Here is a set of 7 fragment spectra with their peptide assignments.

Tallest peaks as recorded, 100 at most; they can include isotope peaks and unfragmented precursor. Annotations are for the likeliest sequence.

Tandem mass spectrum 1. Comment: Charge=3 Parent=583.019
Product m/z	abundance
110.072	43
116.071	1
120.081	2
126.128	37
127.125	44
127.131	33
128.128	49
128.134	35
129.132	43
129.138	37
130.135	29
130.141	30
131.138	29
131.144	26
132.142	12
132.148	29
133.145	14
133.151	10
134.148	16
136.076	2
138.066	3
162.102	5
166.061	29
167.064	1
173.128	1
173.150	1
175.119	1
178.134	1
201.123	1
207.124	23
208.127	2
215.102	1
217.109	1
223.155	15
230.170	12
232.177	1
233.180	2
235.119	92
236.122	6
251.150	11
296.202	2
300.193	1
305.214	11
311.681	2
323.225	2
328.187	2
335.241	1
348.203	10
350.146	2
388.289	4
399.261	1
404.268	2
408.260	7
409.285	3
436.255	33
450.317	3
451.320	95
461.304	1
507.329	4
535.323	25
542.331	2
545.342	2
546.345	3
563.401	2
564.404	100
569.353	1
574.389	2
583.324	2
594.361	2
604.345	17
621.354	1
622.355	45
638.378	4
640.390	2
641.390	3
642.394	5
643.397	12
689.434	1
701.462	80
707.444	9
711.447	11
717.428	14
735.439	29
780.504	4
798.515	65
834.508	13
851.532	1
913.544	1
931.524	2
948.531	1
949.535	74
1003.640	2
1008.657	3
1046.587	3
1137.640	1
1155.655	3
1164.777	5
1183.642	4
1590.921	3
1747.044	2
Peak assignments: [(451.32, "y1 +K[TMTpro]"), (564.40, "y2 +I"), (701.46, "y3 +H"), (798.52, "y4 +P"), (913.54, "y5 +D"), (436.26, "b1 +[TMTpro]-M"), (535.32, "b2 +V"), (622.36, "b3 +S"), (735.44, "b4 +I"), (834.51, "b5 +V"), (949.54, "b6 +D"), (1046.59, "b7 +P"), (1183.64, "b8 +H"), (780.50, "y4-H2O"), (604.35, "b3-H2O"), (717.43, "b4-H2O"), (931.52, "b6-H2O"), (408.26, "a1"), (507.33, "a2"), (594.36, "a3"), (707.44, "a4"), (1155.66, "a8"), (1747.04, "precursor"), (173.13, "int(SI-CO)"), (201.12, "int(SI)"), (207.12, "int(PH-CO)"), (215.10, "int(VD)"), (223.16, "int(HI-CO)"), (235.12, "int(PH)"), (251.15, "int(HI)"), (300.19, "int(VSI)"), (328.19, "int(IVD)"), (348.20, "int(PHI)"), (350.15, "int(DPH)"), (399.26, "int(VSIV)"), (110.07, "immonium H"), (305.21, "tag ion"), (126.13, "tag reporter"), (127.13, "tag reporter"), (127.13, "tag reporter"), (128.13, "tag reporter"), (128.13, "tag reporter"), (129.13, "tag reporter"), (129.14, "tag reporter"), (130.14, "tag reporter"), (130.14, "tag reporter"), (131.14, "tag reporter"), (131.14, "tag reporter"), (132.14, "tag reporter"), (132.15, "tag reporter"), (133.15, "tag reporter"), (133.15, "tag reporter"), (134.15, "tag reporter"), (208.13, "int(PH-CO) iso1"), (236.12, "int(PH) iso1")]
Assignment: [TMTpro]-MVSIVDPHIK[TMTpro] - firm
Monoisotopic mass: 1746.0359 Da; Protein's organism: Python bivittatus; Neutral mass: 1746.035 Da; Residues the ladder does not order: none

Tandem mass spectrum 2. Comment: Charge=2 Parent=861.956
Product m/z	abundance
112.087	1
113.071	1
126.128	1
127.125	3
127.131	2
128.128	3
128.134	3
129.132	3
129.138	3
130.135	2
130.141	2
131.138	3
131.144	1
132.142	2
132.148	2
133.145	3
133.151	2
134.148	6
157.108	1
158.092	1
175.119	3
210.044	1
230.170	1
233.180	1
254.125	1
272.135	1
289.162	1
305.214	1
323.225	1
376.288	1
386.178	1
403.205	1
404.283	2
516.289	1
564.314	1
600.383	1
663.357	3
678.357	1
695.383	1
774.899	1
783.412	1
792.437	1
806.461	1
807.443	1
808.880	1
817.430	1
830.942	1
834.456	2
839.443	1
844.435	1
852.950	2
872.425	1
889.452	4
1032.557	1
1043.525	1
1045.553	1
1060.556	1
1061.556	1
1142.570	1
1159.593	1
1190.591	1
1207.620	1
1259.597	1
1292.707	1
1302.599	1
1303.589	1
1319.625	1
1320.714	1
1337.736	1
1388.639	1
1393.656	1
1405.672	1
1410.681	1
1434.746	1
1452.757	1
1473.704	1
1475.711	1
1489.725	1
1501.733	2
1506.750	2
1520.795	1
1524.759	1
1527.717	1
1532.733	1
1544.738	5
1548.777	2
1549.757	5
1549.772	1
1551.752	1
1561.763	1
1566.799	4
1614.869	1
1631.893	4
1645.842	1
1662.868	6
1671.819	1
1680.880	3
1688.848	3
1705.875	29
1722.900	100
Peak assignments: [(175.12, "y1 +R"), (289.16, "y2 +N"), (403.21, "y3 +N"), (516.29, "y4 +L"), (663.36, "y5 +F"), (889.45, "y7 +PE"), (1045.55, "y8 +R"), (1159.59, "y9 +N"), (1319.63, "y10 +C[Carbamidomethyl]"), (404.28, "b1 +[TMTpro]-V"), (564.31, "b2 +C[Carbamidomethyl]"), (678.36, "b3 +N"), (834.46, "b4 +R"), (1060.56, "b6 +PE"), (1207.62, "b7 +F"), (1320.71, "b8 +L"), (1434.75, "b9 +N"), (1548.78, "b10 +N"), (774.90, "b10++"), (157.11, "y1-H2O"), (158.09, "y1-NH3"), (272.14, "y2-NH3"), (386.18, "y3-NH3"), (872.43, "y7-NH3"), (1142.57, "y9-NH3"), (1302.60, "y10-NH3"), (817.43, "b4-NH3"), (1043.53, "b6-NH3"), (1190.59, "b7-NH3"), (376.29, "a1"), (806.46, "a4"), (1032.56, "a6"), (1292.71, "a8"), (1520.80, "a10"), (852.95, "precursor-H2O++"), (1722.90, "precursor"), (112.09, "immonium R-NH3"), (305.21, "tag ion"), (126.13, "tag reporter"), (127.13, "tag reporter"), (127.13, "tag reporter"), (128.13, "tag reporter"), (128.13, "tag reporter"), (129.13, "tag reporter"), (129.14, "tag reporter"), (130.14, "tag reporter"), (130.14, "tag reporter"), (131.14, "tag reporter"), (131.14, "tag reporter"), (132.14, "tag reporter"), (132.15, "tag reporter"), (133.15, "tag reporter"), (133.15, "tag reporter"), (134.15, "tag reporter"), (1061.56, "b6 iso1"), (1549.77, "b10 iso1")]
Assignment: [TMTpro]-VC[Carbamidomethyl]NRPEFLNNR - good
Monoisotopic mass: 1721.8956 Da; Protein's organism: Python bivittatus; Neutral mass: 1721.897 Da; Residues the ladder does not order: P5-E6

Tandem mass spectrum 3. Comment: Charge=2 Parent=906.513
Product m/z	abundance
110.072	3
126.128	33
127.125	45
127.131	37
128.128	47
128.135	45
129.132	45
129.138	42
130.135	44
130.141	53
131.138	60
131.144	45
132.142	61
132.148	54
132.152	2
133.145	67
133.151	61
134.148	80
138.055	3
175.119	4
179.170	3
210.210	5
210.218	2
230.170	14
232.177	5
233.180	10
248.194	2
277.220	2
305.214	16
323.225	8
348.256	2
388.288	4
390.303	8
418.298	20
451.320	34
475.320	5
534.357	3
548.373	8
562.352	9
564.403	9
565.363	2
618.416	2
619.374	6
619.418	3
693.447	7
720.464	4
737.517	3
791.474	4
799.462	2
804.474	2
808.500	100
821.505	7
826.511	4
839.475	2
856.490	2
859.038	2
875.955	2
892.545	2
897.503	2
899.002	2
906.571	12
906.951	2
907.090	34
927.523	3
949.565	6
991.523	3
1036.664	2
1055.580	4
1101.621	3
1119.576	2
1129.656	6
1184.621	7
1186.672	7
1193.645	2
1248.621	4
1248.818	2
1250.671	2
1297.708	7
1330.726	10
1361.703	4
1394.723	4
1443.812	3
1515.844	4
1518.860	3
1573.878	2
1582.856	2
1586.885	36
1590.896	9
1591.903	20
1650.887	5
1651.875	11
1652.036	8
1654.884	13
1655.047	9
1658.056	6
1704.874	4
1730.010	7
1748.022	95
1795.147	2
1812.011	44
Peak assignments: [(451.32, "y1 +K[TMTpro]"), (564.40, "y2 +I"), (693.45, "y3 +E"), (821.51, "y4 +Q"), (892.55, "y5 +A"), (949.57, "y6 +G"), (1193.65, "y8 +PM[Oxidation]"), (1250.67, "y9 +G"), (1394.72, "y11 +GS"), (418.30, "b1 +[TMTpro]-L"), (475.32, "b2 +G"), (562.35, "b3 +S"), (619.37, "b4 +G"), (991.52, "b8"), (1119.58, "b9 +Q"), (1248.62, "b10 +E"), (1361.70, "b11 +I"), (804.47, "y4-NH3"), (1129.66, "y8-CH4SO"), (1186.67, "y9-CH4SO"), (1330.73, "y11-CH4SO"), (799.46, "b6-CH4SO"), (856.49, "b7-CH4SO"), (927.52, "b8-CH4SO"), (1055.58, "b9-CH4SO"), (1184.62, "b10-CH4SO"), (1297.71, "b11-CH4SO"), (390.30, "a1"), (534.36, "a3"), (897.50, "precursor-H2O++"), (1812.01, "precursor"), (305.21, "tag ion"), (126.13, "tag reporter"), (127.13, "tag reporter"), (127.13, "tag reporter"), (128.13, "tag reporter"), (128.14, "tag reporter"), (129.13, "tag reporter"), (129.14, "tag reporter"), (130.14, "tag reporter"), (130.14, "tag reporter"), (131.14, "tag reporter"), (131.14, "tag reporter"), (132.14, "tag reporter"), (132.15, "tag reporter"), (132.15, "tag reporter"), (133.15, "tag reporter"), (133.15, "tag reporter"), (134.15, "tag reporter")]
Assignment: [TMTpro]-LGSGPM[Oxidation]GAQEIK[TMTpro] - firm
Monoisotopic mass: 1811.0108 Da; Protein's organism: Python bivittatus; Neutral mass: 1811.011 Da; Residues the ladder does not order: P5-M6

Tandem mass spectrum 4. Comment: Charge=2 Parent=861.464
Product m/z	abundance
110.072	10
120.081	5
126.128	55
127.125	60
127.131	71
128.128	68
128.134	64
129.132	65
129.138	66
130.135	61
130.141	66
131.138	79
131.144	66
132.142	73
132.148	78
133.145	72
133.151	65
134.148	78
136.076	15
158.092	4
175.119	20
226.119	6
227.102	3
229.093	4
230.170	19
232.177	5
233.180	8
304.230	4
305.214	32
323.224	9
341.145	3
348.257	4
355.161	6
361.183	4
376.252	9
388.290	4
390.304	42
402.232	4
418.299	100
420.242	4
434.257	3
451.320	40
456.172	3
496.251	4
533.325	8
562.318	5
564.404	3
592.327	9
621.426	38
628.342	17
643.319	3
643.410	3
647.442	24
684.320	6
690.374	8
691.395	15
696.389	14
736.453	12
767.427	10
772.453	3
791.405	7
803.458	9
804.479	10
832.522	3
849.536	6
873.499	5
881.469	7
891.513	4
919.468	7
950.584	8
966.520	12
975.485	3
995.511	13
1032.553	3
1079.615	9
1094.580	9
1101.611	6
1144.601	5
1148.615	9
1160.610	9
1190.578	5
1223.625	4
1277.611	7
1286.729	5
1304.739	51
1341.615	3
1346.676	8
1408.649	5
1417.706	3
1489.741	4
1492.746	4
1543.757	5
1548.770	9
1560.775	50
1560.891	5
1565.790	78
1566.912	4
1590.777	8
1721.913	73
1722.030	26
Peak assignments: [(175.12, "y1 +R"), (496.25, "y4 +YGT"), (643.32, "y5 +F"), (919.47, "y7 +YI"), (1032.55, "y8 +I"), (1160.61, "y9 +Q"), (1346.68, "y11 +GE"), (376.25, "b1 +[TMTpro]-A"), (562.32, "b3 +GE"), (690.37, "b4 +Q"), (803.46, "b5 +I"), (966.52, "b6 +Y"), (1079.62, "b7 +I"), (158.09, "y1-NH3"), (348.26, "a1"), (1721.91, "precursor"), (120.08, "immonium F"), (136.08, "immonium Y"), (305.21, "tag ion"), (126.13, "tag reporter"), (127.13, "tag reporter"), (127.13, "tag reporter"), (128.13, "tag reporter"), (128.13, "tag reporter"), (129.13, "tag reporter"), (129.14, "tag reporter"), (130.14, "tag reporter"), (130.14, "tag reporter"), (131.14, "tag reporter"), (131.14, "tag reporter"), (132.14, "tag reporter"), (132.15, "tag reporter"), (133.15, "tag reporter"), (133.15, "tag reporter"), (134.15, "tag reporter")]
Assignment: [TMTpro]-AGEQIYIFYGTR - good
Monoisotopic mass: 1720.9109 Da; Protein's organism: Python bivittatus; Neutral mass: 1720.913 Da; Residues the ladder does not order: G2-E3, Y9-T11

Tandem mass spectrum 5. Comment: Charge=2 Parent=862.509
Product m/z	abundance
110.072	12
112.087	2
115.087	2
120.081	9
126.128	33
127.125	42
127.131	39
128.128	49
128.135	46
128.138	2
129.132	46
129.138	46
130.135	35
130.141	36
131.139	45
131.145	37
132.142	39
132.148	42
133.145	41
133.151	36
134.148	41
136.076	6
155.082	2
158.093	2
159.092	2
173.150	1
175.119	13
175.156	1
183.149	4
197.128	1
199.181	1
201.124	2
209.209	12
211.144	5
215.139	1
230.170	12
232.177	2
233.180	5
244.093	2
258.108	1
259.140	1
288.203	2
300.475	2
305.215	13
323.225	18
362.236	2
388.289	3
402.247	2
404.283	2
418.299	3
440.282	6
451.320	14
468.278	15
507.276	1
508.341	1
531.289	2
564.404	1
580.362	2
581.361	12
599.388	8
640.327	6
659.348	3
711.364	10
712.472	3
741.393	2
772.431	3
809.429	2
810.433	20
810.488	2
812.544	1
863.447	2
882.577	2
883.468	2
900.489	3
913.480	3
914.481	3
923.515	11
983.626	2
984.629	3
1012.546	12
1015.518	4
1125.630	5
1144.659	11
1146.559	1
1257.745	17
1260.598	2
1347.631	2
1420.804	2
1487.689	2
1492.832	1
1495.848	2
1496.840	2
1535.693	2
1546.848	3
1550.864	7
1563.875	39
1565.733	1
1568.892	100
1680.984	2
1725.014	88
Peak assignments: [(175.12, "y1 +R"), (599.39, "y5"), (712.47, "y6 +L"), (882.58, "y8 +AV"), (983.63, "y9 +T"), (468.28, "b1 +[TMTpro]-Y"), (581.36, "b2 +L"), (741.39, "b3 +C[Carbamidomethyl]"), (913.48, "b5 +TA"), (1012.55, "b6 +V"), (1125.63, "b7 +L"), (158.09, "y1-NH3"), (259.14, "y2-NH3"), (440.28, "a1"), (112.09, "immonium R-NH3"), (136.08, "immonium Y"), (305.22, "tag ion"), (126.13, "tag reporter"), (127.13, "tag reporter"), (127.13, "tag reporter"), (128.13, "tag reporter"), (128.14, "tag reporter"), (128.14, "tag reporter"), (129.13, "tag reporter"), (129.14, "tag reporter"), (130.14, "tag reporter"), (130.14, "tag reporter"), (131.14, "tag reporter"), (131.15, "tag reporter"), (132.14, "tag reporter"), (132.15, "tag reporter"), (133.15, "tag reporter"), (133.15, "tag reporter"), (134.15, "tag reporter"), (914.48, "b5 iso1")]
Assignment: [TMTpro]-YLC[Carbamidomethyl]TAVLPLLTR - firm
Monoisotopic mass: 1723.0027 Da; Protein's organism: Python bivittatus; Neutral mass: 1723.003 Da; Residues the ladder does not order: P8-T11

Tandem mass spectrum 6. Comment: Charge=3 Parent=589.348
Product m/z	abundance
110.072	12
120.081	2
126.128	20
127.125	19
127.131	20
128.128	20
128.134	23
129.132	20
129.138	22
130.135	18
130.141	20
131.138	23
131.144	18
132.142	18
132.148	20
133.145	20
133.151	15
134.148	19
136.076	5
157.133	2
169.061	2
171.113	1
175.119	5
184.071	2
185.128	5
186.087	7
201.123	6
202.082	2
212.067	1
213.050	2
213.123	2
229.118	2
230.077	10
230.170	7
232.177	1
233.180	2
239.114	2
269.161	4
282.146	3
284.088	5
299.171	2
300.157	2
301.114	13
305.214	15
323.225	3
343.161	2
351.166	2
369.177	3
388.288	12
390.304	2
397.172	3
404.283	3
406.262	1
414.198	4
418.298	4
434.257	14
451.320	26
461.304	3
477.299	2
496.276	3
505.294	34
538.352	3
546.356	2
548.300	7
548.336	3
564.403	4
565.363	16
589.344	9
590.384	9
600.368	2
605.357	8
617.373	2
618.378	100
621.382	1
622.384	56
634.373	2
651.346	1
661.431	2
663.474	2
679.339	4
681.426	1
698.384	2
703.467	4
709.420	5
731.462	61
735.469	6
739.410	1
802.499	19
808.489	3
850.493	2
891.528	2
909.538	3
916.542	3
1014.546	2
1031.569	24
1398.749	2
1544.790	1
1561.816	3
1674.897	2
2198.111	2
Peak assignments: [(451.32, "y1 +K[TMTpro]"), (565.36, "y2 +N"), (622.38, "y3 +G"), (735.47, "y4 +L"), (850.49, "y5 +D"), (434.26, "b1 +[TMTpro]-E"), (505.29, "b2 +A"), (618.38, "b3 +L"), (731.46, "b4 +L"), (802.50, "b5 +A"), (916.54, "b6 +N"), (1031.57, "b7 +D"), (548.34, "y2-NH3"), (605.36, "y3-NH3"), (600.37, "b3-H2O"), (1014.55, "b7-NH3"), (406.26, "a1"), (477.30, "a2"), (703.47, "a4"), (589.34, "precursor+++"), (157.13, "int(AL-CO)"), (171.11, "int(LG)"), (185.13, "int(AL)"), (186.09, "int(AN)"), (201.12, "int(DL-CO)"), (202.08, "int(ND-CO)"), (229.12, "int(DL)"), (230.08, "int(ND)"), (299.17, "int(LAN)"), (301.11, "int(AND)"), (343.16, "int(NDL)"), (414.20, "int(LAND)"), (305.21, "tag ion"), (126.13, "tag reporter"), (127.13, "tag reporter"), (127.13, "tag reporter"), (128.13, "tag reporter"), (128.13, "tag reporter"), (129.13, "tag reporter"), (129.14, "tag reporter"), (130.14, "tag reporter"), (130.14, "tag reporter"), (131.14, "tag reporter"), (131.14, "tag reporter"), (132.14, "tag reporter"), (132.15, "tag reporter"), (133.15, "tag reporter"), (133.15, "tag reporter"), (134.15, "tag reporter")]
Assignment: [TMTpro]-EALLANDLGNK[TMTpro] - firm
Monoisotopic mass: 1765.0231 Da; Protein's organism: Python bivittatus; Neutral mass: 1765.022 Da; Residues the ladder does not order: none

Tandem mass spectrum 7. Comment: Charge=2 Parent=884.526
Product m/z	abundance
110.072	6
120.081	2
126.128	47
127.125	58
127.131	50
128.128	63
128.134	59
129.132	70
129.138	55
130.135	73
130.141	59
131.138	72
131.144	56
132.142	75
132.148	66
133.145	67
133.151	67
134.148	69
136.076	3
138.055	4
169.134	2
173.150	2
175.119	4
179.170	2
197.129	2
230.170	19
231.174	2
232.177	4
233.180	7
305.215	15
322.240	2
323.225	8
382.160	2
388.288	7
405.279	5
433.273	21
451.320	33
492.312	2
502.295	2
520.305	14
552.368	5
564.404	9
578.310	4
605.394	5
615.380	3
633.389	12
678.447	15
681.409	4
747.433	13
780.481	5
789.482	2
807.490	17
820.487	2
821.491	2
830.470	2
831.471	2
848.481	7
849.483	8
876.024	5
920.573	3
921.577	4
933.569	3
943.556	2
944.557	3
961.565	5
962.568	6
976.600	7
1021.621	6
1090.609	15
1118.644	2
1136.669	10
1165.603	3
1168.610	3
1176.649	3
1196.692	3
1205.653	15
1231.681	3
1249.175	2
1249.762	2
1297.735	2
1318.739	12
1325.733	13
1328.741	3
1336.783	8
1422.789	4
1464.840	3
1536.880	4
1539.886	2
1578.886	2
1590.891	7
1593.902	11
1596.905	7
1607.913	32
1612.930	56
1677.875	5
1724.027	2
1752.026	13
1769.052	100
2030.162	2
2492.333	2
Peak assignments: [(451.32, "y1 +K[TMTpro]"), (564.40, "y2 +L"), (678.45, "y3 +N"), (807.49, "y4 +E"), (920.57, "y5 +I"), (1021.62, "y6 +T"), (433.27, "b1 +[TMTpro]-Q"), (520.31, "b2 +S"), (633.39, "b3 +I"), (747.43, "b4 +N"), (848.48, "b5 +T"), (961.57, "b6 +I"), (1090.61, "b7 +E"), (789.48, "y4-H2O"), (1118.64, "y7-NH3"), (502.30, "b2-H2O"), (615.38, "b3-H2O"), (830.47, "b5-H2O"), (943.56, "b6-H2O"), (405.28, "a1"), (492.31, "a2"), (605.39, "a3"), (820.49, "a5"), (933.57, "a6"), (305.22, "tag ion"), (126.13, "tag reporter"), (127.13, "tag reporter"), (127.13, "tag reporter"), (128.13, "tag reporter"), (128.13, "tag reporter"), (129.13, "tag reporter"), (129.14, "tag reporter"), (130.14, "tag reporter"), (130.14, "tag reporter"), (131.14, "tag reporter"), (131.14, "tag reporter"), (132.14, "tag reporter"), (132.15, "tag reporter"), (133.15, "tag reporter"), (133.15, "tag reporter"), (134.15, "tag reporter"), (831.47, "b5-H2O iso1")]
Assignment: [TMTpro]-QSINTIENLK[TMTpro] - firm
Monoisotopic mass: 1767.0387 Da; Protein's organism: Python bivittatus; Neutral mass: 1767.037 Da; Residues the ladder does not order: none

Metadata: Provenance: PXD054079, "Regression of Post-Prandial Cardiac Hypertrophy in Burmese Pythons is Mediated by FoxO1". Species of origin: Python bivittatus. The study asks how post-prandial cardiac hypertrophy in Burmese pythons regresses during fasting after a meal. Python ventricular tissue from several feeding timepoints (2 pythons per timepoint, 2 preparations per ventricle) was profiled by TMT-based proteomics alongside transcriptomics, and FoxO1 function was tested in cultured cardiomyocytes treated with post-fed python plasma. Proteins were proteolysed with trypsin. The instrument was Q Exactive HF-X. Where isotope peaks gave a fragment's charge, it was converted to its singly charged m/z.